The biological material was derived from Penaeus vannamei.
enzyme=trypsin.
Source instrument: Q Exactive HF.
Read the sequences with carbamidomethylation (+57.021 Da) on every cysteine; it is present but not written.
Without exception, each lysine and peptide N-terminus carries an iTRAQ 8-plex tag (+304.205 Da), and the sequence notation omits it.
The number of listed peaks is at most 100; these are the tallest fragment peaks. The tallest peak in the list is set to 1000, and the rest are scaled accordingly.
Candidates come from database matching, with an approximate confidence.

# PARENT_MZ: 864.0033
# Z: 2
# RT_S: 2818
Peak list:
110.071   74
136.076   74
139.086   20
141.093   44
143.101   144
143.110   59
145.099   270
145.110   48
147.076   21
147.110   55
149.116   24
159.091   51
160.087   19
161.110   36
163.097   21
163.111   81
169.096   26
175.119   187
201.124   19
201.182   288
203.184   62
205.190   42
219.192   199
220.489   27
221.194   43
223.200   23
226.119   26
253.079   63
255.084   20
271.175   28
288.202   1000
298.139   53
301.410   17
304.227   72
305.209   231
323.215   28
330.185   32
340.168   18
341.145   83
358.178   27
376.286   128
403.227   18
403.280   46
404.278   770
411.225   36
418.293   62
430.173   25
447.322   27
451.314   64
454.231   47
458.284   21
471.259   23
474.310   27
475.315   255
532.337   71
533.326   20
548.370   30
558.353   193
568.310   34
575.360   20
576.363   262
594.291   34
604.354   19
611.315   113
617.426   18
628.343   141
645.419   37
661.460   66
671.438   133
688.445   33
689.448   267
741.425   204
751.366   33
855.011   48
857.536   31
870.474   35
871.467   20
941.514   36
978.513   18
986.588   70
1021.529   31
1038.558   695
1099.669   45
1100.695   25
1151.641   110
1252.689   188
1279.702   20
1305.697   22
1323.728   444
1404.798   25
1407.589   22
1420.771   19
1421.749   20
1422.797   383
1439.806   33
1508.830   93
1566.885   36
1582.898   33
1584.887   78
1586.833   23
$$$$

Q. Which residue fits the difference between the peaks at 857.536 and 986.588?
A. The gap comes to 129.052. The residue that fits is glutamate (E), residue mass 129.043.

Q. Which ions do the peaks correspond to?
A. {"175.119": "y1", "288.202": "y2", "403.227": "y3", "628.343": "y5", "741.425": "y6", "870.474": "y7", "941.514": "y8", "471.259": "y8^2+", "1038.558": "y9", "1151.641": "y10", "1252.689": "y11", "1323.728": "y12", "404.278": "b1", "475.315": "b2", "576.363": "b3", "689.448": "b4", "857.536": "b6", "986.588": "b7", "1099.669": "b8", "1439.806": "b11", "271.175": "y2-NH3", "611.315": "y5-NH3", "1021.529": "y9-NH3", "1305.697": "y12-H2O", "558.353": "b3-H2O", "671.438": "b4-H2O", "1422.797": "b11-NH3", "376.286": "a1", "447.322": "a2", "548.370": "a3", "661.460": "a4", "855.011": "precursor-H2O^2+", "169.096": "int(PA)", "226.119": "int(PQ)", "298.139": "int(PAE)", "341.145": "int(PQD)", "411.225": "int(LPAE)", "454.231": "int(LPQD)"}

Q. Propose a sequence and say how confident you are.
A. VATLPAELPQDLR
Est. probability: 99%

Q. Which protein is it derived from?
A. Putative proline-rich extensin-like protein EPR1 (C7M84_020490, A0A3R7LX94), residues 388 to 400.

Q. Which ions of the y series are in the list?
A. y1, y2, y3, y5, y6, y7, y8, y9, y10, y11 and y12.

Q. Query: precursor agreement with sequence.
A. The calculated m/z equals 864.0039; accordingly, the error equals -0.7 ppm.